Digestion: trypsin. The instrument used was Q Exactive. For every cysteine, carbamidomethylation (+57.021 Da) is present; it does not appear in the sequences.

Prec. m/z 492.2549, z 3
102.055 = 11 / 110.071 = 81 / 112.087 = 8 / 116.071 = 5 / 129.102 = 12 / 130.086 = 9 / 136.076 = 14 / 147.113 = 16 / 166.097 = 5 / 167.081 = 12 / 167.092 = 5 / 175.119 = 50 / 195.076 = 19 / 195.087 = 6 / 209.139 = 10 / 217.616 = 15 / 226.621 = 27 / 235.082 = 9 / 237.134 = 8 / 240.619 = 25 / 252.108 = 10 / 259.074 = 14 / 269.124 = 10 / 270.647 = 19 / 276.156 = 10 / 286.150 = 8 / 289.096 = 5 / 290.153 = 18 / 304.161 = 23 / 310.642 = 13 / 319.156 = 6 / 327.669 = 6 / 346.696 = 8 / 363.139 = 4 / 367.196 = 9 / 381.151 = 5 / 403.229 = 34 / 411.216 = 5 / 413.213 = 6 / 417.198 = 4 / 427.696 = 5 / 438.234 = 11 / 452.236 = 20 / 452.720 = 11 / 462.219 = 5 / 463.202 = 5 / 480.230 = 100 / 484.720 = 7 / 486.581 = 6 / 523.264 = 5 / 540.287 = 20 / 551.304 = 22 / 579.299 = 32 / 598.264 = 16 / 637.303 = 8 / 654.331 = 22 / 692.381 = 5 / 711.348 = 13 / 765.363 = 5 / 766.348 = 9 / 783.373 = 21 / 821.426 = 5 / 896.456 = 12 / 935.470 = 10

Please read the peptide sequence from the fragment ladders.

Precursor (3+) at m/z 492.2549: neutral mass 1473.743 Da.

y series, read from the C-terminus, starting from water plus a proton (19.018):
y1 175.119: +156.101 = R
y2 304.161: +129.042 = E
y3 403.229: +99.068 = V
y4 540.287: +137.058 = H
y5 654.331: +114.044 = N
y6 783.373: +129.042 = E
y7 896.456: +113.083 = L/I
From the last y ion to the whole peptide (MH+): 578.29 = residues not identified by this step

The b ions, taken from the N-terminus, build up from a proton (1.007):
b2 286.150: +285.143 = a mass that would fit E + R, or V + W
b4 480.230: +194.080 = a mass that would fit G + H
b5 579.299: +99.069 = V
b6 692.381: +113.082 = L/I
b7 821.426: +129.045 = E
b8 935.470: +114.044 = N

So far the sequence reads <gap 285.143><gap 194.080>VLENHVER, with masses in place of the unread parts. L = Leu or Ile.

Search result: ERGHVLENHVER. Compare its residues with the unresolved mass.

285.143 Da is ER, whose residues add up to 285.144.
194.080 Da is GH, whose residues add up to 194.080.
Total: 1473.744 Da calculated, 1473.743 Da from the precursor.

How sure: 99%
Fragment ions: b4 = 480.230, imm H = 110.071, y1 = 175.119, y3 = 403.229, b5 = 579.299, b4^2+ = 240.619, y2 = 304.161, y5 = 654.331, a5 = 551.304, y6 = 783.373, a4 = 452.236, y4 = 540.287, y4^2+ = 270.647, b5^2+ = 290.153, y7 = 896.456, a1 = 102.055, int(NH) = 252.108, b2-NH3 = 269.124, int(HV-CO) = 209.139, b8 = 935.470, y6-NH3 = 766.348, int(HV) = 237.134, b6^2+ = 346.696, y5-NH3 = 637.303, b2 = 286.150, imm R-NH3 = 112.087, y5^2+ = 327.669, precursor-NH3^3+ = 486.581, y5-NH3^2+ = 319.156, int(GH) = 195.087, y6-H2O = 765.363, int(GH-CO) = 167.092, int(ENH) = 381.151, b4-NH3 = 463.202, b6 = 692.381, b7 = 821.426, y4-NH3 = 523.264, b7^2+ = 411.216, b4-H2O = 462.219, int(ENH-H2O) = 363.139